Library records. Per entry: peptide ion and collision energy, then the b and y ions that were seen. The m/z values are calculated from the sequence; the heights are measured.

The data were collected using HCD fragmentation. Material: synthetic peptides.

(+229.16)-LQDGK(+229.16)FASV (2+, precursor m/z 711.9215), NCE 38
205.1183|5 = y2
343.2543|67 = b1
471.3128|29 = b2
500.8132|23 = b5++
574.3474|33 = b6++
586.3398|100 = b3
609.8660|34 = b7++
643.3613|7 = b4
653.3820|20 = b8++
780.4817|4 = y5
837.5032|47 = y6
952.5301|11 = y7
1080.5887|17 = y8

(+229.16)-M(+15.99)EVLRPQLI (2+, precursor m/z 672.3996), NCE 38
132.1019|9 = y1
245.1860|41 = y2
373.2445|6 = y3
377.2056|25 = b1
437.7545|38 = b5++
470.2973|91 = y4
486.2809|6 = b6++
506.2482|25 = b2
550.3102|19 = b7++
605.3166|50 = b3
606.8522|12 = b8++
626.3984|47 = y5
718.4007|28 = b4
739.4825|41 = y6
838.5509|72 = y7
874.5018|6 = b5
967.5935|100 = y8

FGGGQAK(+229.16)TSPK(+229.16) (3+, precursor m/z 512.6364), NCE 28
205.0972|6 = b2
237.1679|4 = y2++
262.1186|3 = b3
319.1401|3 = b4
376.2757|7 = y1
438.2505|16 = b7++
447.1987|6 = b5
473.3285|100 = y2
488.7743|9 = b8++
509.8367|29 = y5++
518.2358|3 = b6
532.2903|23 = b9++
545.3552|34 = y6++
560.3605|22 = y3
609.3845|7 = y7++
637.8953|5 = y8++
661.4082|23 = y4
666.4060|15 = y9++
694.9167|19 = y10++

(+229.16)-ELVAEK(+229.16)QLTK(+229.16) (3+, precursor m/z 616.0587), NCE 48
359.2128|100 = b1
376.2757|27 = y1
472.2969|56 = b2
477.3234|22 = y2
538.3656|2 = y5++
564.8551|5 = b6++
571.3653|32 = b3
590.4075|11 = y3
628.8843|4 = b7++
638.4055|2 = y7++
642.4024|17 = b4
718.4661|6 = y4
771.4450|12 = b5

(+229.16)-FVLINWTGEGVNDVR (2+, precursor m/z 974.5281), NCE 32
175.1190|16 = y1
274.1874|100 = y2
377.2386|36 = b1
389.2143|2 = y3
476.3070|43 = b2
503.2572|2 = y4
589.3911|48 = b3
659.3471|16 = y6
702.4752|31 = b4
788.3897|1 = y7
816.5181|20 = b5
845.4112|8 = y8
946.4589|12 = y9
1002.5974|8 = b6
1103.6451|7 = b7
1132.5382|10 = y10
1160.6665|2 = b8
1246.5811|21 = y11
1289.7091|6 = b9
1346.7306|2 = b10
1359.6652|13 = y12
1445.7991|2 = b11
1472.7493|13 = y13
1571.8176|8 = y14
1674.8689|11 = b13
1773.9373|2 = b14

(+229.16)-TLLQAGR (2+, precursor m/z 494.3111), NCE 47
175.1190|100 = y1
232.1404|8 = y2
303.1775|12 = y3
331.2179|47 = b1
431.2361|5 = y4
444.3019|67 = b2
544.3202|9 = y5
557.3860|36 = b3
657.4042|5 = y6
685.4446|12 = b4

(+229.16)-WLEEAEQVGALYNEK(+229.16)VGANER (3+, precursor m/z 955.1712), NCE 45
175.1190|43 = y1
304.1616|6 = y2
416.2495|79 = b1
489.2416|6 = y4
529.3336|40 = b2
546.2631|17 = y5
645.3315|12 = y6
658.3762|60 = b3
787.4188|100 = b4
825.4441|5 = y13++
858.4559|60 = b5
987.4985|54 = b6
1002.5894|11 = y7
1115.5570|28 = b7
1131.6320|6 = y8
1214.6255|6 = b8
1245.6749|11 = y9
1271.6470|6 = b9
1342.6841|4 = b10
1408.7382|9 = y10
1521.8223|5 = y11
1592.8594|4 = y12
1649.8809|9 = y13

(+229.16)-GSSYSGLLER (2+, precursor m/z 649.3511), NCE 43
175.1190|100 = y1
287.1917|11 = b1
304.1616|8 = y2
374.2237|14 = b2
417.2456|4 = y3
461.2557|18 = b3
530.3297|2 = y4
587.3511|5 = y5
624.3190|11 = b4
674.3832|3 = y6
711.3511|11 = b5
768.3726|48 = b6
837.4465|4 = y7
881.4566|19 = b7
924.4785|3 = y8
994.5406|3 = b8
1011.5106|3 = y9
1123.5833|7 = b9

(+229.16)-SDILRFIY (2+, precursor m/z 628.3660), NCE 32
182.0812|3 = y1
295.1652|2 = y2
407.7528|17 = b5++
481.2870|10 = b6++
537.8291|16 = b7++
545.3132|100 = b3
598.3348|1 = y4
658.3973|5 = b4
711.4188|84 = y5

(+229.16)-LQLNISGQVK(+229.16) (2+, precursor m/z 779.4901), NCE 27
343.2543|76 = b1
376.2757|100 = y1
471.3128|56 = b2
475.3441|20 = y2
584.3969|48 = b3
603.4027|7 = y3
608.3666|15 = y9++
660.4242|48 = y4
698.4398|55 = b4
747.4562|98 = y5
811.5239|50 = b5
860.5403|39 = y6
898.5559|28 = b6
974.5832|53 = y7
1083.6360|18 = b8
1087.6672|26 = y8
1182.7043|25 = b9
1215.7258|32 = y9

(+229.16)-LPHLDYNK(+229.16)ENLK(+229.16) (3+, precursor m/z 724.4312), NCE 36
289.1866|2 = b3++
343.2543|94 = b1
376.2757|43 = y1
403.2421|4 = b5++
440.3070|4 = b2
489.3598|8 = y2
545.3552|7 = y5++
577.3660|10 = b3
602.3767|8 = y6++
603.4027|14 = y3
683.9084|45 = y7++
690.4500|5 = b4
720.4242|7 = b8++
732.4453|12 = y4
741.4219|22 = y8++
784.9455|2 = b9++
797.9639|26 = y9++
805.4769|18 = b5
841.9670|2 = b10++
866.4933|16 = y10++
898.5090|4 = b11++
915.0197|100 = y11++
968.5403|3 = b6
1089.7032|3 = y5
1203.7461|4 = y6
1366.8094|4 = y7
1481.8364|3 = y8
1594.9205|2 = y9

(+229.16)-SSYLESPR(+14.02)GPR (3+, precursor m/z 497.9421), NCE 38
165.1002|3 = y3++
175.1190|14 = y1
250.1586|1 = y4++
272.1717|4 = y2
298.6850|13 = y5++
317.2022|8 = b1
329.1932|16 = y3
342.2010|90 = y6++
404.2343|32 = b2
406.7223|4 = y7++
463.2643|4 = y8++
544.7960|7 = y9++
567.2976|100 = b3
582.3165|4 = b8++
588.3120|15 = y10++
596.3627|4 = y5
610.8273|3 = b9++
659.3536|12 = b10++
680.3817|51 = b4
683.3947|4 = y6
809.4243|35 = b5
812.4373|3 = y7
896.4563|8 = b6
925.5214|2 = y8

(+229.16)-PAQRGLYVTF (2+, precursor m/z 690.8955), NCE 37
166.0863|39 = y1
267.1339|48 = y2
370.2242|7 = b5++
398.2601|14 = b2
426.7663|21 = b6++
508.2979|100 = b7++
526.3187|16 = b3
557.8322|70 = b8++
608.3560|51 = b9++
739.4412|6 = b5
852.5253|19 = b6
855.4723|5 = y7
983.5309|5 = y8
1015.5886|51 = b7
1054.5680|16 = y9
1114.6571|13 = b8